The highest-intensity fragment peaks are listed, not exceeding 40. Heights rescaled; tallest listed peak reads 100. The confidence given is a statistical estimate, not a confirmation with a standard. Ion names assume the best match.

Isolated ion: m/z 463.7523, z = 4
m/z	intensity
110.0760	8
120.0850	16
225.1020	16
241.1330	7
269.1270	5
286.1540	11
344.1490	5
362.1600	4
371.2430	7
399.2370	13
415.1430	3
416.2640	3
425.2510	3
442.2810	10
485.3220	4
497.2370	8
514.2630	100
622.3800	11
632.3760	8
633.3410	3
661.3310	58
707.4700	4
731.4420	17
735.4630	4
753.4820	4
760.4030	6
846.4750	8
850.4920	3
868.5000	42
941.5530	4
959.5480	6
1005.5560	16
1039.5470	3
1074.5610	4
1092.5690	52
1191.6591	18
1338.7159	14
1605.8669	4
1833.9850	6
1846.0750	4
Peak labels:
225.1020  SH internal
269.1270  b2-NH3
286.1540  b2
344.1490  SHH-H2O internal
362.1600  SHH internal
371.2430  a3
399.2370  b3
485.3220  VRTK internal
497.2370  b4-NH3
514.2630  b4
632.3760  y5
633.3410  a5
661.3310  b5
731.4420  y6
760.4030  b6
850.4920  y7-H2O
868.5000  y7
1005.5560  y8
1074.5610  y9-H2O
1092.5690  y9
1191.6591  y10
1338.7159  y11
1605.8669  b13
Possible peptides:
1) RELDFVSHHVRTKLD	firm
PTMs: none | Formula: C81H130N26O24 | Monoisotopic mass: 1850.9751 Da | Bonds covered: 10 of 14 | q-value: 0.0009 | Protein's organism: Homo sapiens | Stretches of unproven order: R1-E2, R11-K13, L14-D15

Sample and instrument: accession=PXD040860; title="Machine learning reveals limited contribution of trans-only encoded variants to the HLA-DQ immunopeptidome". The specimen is from Homo sapiens. Conditions of this sample: run type: fraction series; strain: IHW09100; material: HLA-homozygous B lymphoblastoid cells; medium: RPMI with 15% fetal bovine serum and sodium pyruvate; extract: HLA-DQ-bound peptides (SPVL3 antibody affinity eluate); fraction: RP-HPLC fraction 19. Keep in mind that nobody digested this sample with a protease before measuring it. The experiment used TripleTOF 5600 as its mass spectrometer.